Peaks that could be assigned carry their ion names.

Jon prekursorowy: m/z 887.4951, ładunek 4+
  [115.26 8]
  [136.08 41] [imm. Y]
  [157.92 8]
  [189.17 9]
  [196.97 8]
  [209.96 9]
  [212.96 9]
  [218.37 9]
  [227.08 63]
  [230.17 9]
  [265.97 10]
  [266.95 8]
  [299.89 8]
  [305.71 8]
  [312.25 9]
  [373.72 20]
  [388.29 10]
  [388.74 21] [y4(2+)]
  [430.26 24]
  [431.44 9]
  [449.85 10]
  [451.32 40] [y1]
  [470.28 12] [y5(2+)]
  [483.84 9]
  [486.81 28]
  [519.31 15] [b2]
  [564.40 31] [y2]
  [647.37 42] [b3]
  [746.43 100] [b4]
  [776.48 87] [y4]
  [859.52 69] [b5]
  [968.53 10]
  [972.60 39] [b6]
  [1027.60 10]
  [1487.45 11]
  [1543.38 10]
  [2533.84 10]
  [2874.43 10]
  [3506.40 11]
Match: (tmtpro)-VDQVIILYSGDK(tmtpro)IYDNYYPDLK(tmtpro) (probable, 90%)
Molecular formula: C147[13C]21H259N29[15N]6O47
Matched intensity: 58%
Bonds covered: 9 of 21
Observed mass: 3545.951 Da

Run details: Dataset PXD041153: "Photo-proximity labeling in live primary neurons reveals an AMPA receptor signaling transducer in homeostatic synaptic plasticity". Sample species: Rattus norvegicus. Sample conditions: material: primary neurons. Proteins were digested with trypsin. Data acquired on Orbitrap Exploris 480. These are deconvoluted peaks, so an ion of higher charge, the precursor included, can appear at its 1+ m/z.